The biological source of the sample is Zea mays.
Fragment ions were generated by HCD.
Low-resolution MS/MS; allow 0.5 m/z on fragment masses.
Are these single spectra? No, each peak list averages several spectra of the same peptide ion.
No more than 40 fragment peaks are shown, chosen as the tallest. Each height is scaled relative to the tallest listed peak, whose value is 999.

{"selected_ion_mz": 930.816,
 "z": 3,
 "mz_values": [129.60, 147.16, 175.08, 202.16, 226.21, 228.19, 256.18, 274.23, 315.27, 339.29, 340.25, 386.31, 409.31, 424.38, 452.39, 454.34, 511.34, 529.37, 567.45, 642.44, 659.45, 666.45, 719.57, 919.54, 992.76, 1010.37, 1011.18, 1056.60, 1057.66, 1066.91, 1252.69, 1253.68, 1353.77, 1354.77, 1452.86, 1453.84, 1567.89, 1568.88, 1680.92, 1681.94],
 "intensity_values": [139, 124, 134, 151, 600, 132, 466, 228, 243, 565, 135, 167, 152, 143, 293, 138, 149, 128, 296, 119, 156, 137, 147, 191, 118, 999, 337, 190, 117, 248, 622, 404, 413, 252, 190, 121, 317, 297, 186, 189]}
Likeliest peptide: SSVASNLLPQLIDVTPVHAEFYFDK
Match confidence: very high, 99%
Modified residues: none | Theoretical neutral mass: 2789.4276 Da | Cleavages seen: 12 of 24 | Residues the ladder does not order: A4-L7, P9-L11, P16-V17, A19-Y22, F23-K25
Fragment matches: y3+ (409.31), y7+ (919.54), y8+ (1056.60), y10+ (1252.69), y11+ (1353.77), y12+ (1452.86), y13+ (1567.89), y14+ (1680.92), y17++ (1010.37), y18++ (1066.91), b2+ (175.08), b3+ (274.23), b7+ (659.45), b3-H2O+ (256.18), b6-NH3+ (529.37), b7-NH3+ (642.44), y1+ or a2+ (147.16), b14++ or y5+ (719.57), y8+ iso1 (1057.66), y10+ iso1 (1253.68), y11+ iso1 (1354.77), y12+ iso1 (1453.84), y13+ iso1 (1568.88), y14+ iso1 (1681.94)